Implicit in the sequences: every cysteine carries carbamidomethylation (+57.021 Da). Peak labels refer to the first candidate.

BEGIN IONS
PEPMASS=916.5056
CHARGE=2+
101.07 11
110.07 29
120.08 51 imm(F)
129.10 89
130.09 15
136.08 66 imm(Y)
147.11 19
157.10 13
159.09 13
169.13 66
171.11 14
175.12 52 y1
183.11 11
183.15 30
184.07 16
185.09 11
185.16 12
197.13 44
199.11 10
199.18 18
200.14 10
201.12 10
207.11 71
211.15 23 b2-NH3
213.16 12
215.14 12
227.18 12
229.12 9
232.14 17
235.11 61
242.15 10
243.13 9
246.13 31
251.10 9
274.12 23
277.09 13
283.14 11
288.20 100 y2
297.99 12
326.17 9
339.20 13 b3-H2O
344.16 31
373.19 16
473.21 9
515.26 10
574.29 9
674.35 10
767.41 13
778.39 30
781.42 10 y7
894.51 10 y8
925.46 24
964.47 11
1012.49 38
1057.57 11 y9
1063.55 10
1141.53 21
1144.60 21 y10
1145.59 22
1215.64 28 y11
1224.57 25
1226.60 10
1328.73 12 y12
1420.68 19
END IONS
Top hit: KVEFLASYLASSFTLR
Certainty: 99%
Lower-ranked matches: nothing close
Precursor error: +4.7 ppm
Intensity explained: 27%
Protein match: 60S ribosomal protein L6 (NCU02707, Q7SH22)
Taxon: Neurospora crassa
Measured neutral mass: 1830.997 Da
Stretches of unproven order: K1-F4, A10-T14

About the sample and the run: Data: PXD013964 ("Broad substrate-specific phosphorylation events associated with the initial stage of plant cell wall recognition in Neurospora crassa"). Derived from Neurospora crassa. Digestion protease: trypsin. The instrument in this experiment was Q Exactive.